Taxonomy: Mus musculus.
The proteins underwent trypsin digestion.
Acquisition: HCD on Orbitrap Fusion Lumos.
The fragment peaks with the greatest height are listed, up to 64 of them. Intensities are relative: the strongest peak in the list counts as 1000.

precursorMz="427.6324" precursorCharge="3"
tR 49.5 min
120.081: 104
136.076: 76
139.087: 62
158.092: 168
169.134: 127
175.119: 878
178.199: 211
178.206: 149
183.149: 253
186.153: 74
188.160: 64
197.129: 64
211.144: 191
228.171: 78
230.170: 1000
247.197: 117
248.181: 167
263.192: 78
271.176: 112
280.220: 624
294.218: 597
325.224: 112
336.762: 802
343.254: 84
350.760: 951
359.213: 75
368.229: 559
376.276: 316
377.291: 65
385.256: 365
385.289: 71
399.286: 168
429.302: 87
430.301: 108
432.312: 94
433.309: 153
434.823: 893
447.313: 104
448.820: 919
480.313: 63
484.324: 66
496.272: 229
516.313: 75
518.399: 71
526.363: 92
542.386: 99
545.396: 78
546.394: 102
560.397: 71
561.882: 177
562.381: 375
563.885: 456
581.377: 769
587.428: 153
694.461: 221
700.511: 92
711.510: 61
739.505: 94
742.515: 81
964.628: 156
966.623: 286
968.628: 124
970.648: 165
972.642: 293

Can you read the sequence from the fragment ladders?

A precursor at m/z 427.6324 with charge 3+ means a neutral mass of 1279.875 Da.

y ions: C-terminus first, starting mass water plus a proton (19.018):
y1 175.119: +156.101 = R
y3 385.256: +210.137 = perhaps L/I + P (order unknown)
y4 484.324: +99.068 = V
y5 581.377: +97.053 = P
y6 694.461: +113.084 = L/I
MH+ - last y ion: 586.42 = K(+229.16) with the terminal +229.16

b fragments, read from the N-terminus, starting with one proton (1.007):
b1 587.428: +586.421 = K(+229.16) with the terminal +229.16
b2 700.511: +113.083 = L/I

Reading, N- to C-terminus: [TMT6plex]-K[TMT6plex]LPV(210.137 Da)R (unresolved stretches are given as masses). I and L are not distinguished.

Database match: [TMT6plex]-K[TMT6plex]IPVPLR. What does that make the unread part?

- PL: calculated 210.137, observed 210.137
Its calculated mass is 1279.875 Da, and the precursor gives 1279.875.

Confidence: almost certain, 99%
Assignments: y(1) 175.119 | y(3) 385.256 | y(4) 484.324 | y(5) 581.377 | y(6) 694.461 | b(1) 587.428 | b(1) 2+ 294.218 | b(2) 700.511 | b(2) 2+ 350.760 | b(3) 2+ 399.286 | b(4) 2+ 448.820 | y(1)-NH3 158.092 | y(2)-NH3 271.176 | y(3)-NH3 368.229 | intact tag 230.170